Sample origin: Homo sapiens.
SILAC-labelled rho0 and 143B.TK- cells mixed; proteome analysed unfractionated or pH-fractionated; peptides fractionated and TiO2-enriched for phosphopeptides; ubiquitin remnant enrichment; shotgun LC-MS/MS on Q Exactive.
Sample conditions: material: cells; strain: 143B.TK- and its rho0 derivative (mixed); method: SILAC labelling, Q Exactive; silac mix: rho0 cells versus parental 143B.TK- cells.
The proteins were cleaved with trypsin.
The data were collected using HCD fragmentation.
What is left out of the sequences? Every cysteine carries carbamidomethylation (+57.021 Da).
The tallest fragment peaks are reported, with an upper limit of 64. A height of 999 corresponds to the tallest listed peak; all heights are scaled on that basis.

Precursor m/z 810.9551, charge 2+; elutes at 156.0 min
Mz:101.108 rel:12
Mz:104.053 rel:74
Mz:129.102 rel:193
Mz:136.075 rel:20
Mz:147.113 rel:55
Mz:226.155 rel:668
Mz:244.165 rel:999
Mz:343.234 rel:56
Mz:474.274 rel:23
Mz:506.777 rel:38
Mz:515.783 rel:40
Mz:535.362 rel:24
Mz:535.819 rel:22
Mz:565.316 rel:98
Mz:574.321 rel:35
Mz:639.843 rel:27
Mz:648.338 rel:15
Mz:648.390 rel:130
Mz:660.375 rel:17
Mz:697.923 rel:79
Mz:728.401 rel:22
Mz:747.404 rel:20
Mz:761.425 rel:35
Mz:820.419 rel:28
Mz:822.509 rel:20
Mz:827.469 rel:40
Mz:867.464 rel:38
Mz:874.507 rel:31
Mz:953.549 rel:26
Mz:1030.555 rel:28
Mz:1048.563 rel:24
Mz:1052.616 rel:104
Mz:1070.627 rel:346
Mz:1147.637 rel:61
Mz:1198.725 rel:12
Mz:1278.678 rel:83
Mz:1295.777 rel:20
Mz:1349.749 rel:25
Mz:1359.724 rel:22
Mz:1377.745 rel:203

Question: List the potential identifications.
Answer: (-17.03)-QDVPKPVLTSVMVPK
Assignment confidence: 99%

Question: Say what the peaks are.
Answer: 101.108 [immonium K] | 104.053 [immonium M] | 129.102 [y1-H2O] | 147.113 [y1] | 226.155 [y2-H2O] | 244.165 [y2] | 343.234 [y3] | 474.274 [y4] | 515.783 [b10-H2O 2+] | 535.362 [int(PKPVL)] | 535.819 [y10 2+] | 565.316 [b11-H2O 2+] | 574.321 [b11 2+] | 639.843 [b12 2+] | 648.338 [b6] | 648.390 [y12 2+] | 660.375 [y6] | 697.923 [y13 2+] | 747.404 [b7] | 761.425 [y7] | 874.507 [y8] | 1030.555 [b10-H2O] | 1048.563 [b10] | 1052.616 [y10-H2O] | 1070.627 [y10] | 1147.637 [b11] | 1198.725 [y11] | 1278.678 [b12] | 1295.777 [y12] | 1349.749 [a13] | 1359.724 [b13-H2O] | 1377.745 [b13]

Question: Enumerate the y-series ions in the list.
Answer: y1, y2, y3, y4, y6, y7, y8, y10, y11, y12 and y13.

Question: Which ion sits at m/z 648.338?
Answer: The signal at m/z 648.338 is annotated b6: the first 6 residues (QDVPKP), charge 1+.

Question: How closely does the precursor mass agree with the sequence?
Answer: Against the calculated m/z of 810.9551, the error is 0.0 ppm.

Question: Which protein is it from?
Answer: Death-inducer obliterator 1 (DIDO1, Q9BTC0), residues 996 to 1010.